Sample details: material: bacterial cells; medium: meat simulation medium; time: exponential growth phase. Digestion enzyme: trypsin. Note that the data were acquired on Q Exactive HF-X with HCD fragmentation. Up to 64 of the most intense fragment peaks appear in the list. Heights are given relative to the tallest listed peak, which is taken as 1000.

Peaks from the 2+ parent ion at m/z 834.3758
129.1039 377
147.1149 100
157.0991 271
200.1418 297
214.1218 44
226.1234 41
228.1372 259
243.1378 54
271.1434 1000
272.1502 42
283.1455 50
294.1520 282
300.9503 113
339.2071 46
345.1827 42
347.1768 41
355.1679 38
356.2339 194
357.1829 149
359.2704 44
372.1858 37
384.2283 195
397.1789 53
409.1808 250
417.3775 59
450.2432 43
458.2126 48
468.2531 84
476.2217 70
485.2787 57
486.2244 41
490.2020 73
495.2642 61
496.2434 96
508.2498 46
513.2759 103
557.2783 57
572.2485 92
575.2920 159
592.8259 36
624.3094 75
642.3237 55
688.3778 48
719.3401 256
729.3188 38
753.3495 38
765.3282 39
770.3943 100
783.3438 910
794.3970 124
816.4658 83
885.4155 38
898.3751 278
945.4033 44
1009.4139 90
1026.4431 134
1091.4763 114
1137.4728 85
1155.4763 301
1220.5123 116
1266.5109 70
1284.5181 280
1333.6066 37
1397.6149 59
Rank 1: GVNLEEQDPNYDM[+15.9949]K
Confidence: 99%
Modified residues: oxidation on M13 | Observed mass: 1666.737 Da
Labelled peaks:
271.1434: b3
783.3438: y6
129.1039: a2
1155.4763: y9
200.1418: internal NL-CO
294.1520: y2
1284.5181: y10
898.3751: y7
157.0991: b2
228.1372: internal NL
719.3401: y6-CH4SO
409.1808: y3
384.2283: b4
356.2339: a4
357.1829: internal NLE
1091.4763: y9-CH4SO
513.2759: b5
147.1149: y1
496.2434: b5-NH3
572.2485: y4
1009.4139: y8-NH3
1137.4728: y9-H2O
624.3094: b6-H2O
490.2020: internal DPNY
1266.5109: y10-H2O
495.2642: b5-H2O
1397.6149: y11
485.2787: a5
642.3237: b6
243.1378: internal LE
508.2498: y4-CH4SO
214.1218: internal VN
345.1827: y3-CH4SO
486.2244: internal NLEE
765.3282: y6-H2O
753.3495: b7-NH3
1333.6066: y11-CH4SO